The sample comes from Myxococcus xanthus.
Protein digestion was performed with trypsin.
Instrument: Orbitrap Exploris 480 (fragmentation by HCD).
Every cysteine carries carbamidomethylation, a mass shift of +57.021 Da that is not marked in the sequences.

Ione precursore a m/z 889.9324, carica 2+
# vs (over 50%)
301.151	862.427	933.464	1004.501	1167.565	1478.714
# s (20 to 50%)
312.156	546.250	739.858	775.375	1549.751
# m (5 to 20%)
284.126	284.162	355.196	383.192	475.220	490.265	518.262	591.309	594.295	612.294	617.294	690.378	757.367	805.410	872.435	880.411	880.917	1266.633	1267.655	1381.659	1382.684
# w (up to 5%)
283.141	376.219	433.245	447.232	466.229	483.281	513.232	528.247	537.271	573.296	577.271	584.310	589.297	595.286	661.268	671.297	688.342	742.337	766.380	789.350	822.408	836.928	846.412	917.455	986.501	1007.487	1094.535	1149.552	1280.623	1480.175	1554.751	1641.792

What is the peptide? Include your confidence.
TQAPDVYAAGDVTGGGTAK
Certainty: secure, 99%

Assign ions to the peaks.
376.219  y4
433.245  y5
490.265  y6
591.309  y7
690.378  y8
805.410  y9
862.427  y10
933.464  y11
1004.501  y12
1167.565  y13
1266.633  y14
1381.659  y15
1478.714  y16
739.858  y16++
1549.751  y17
301.151  b3
513.232  b5
612.294  b6
573.296  y7-H2O
1149.552  y13-H2O
766.380  y17-H2O++
283.141  b3-H2O
284.126  b3-NH3
594.295  b6-H2O
312.156  int. PDV
383.192  int. APDV
475.220  int. PDVY
617.294  int. PDVYAA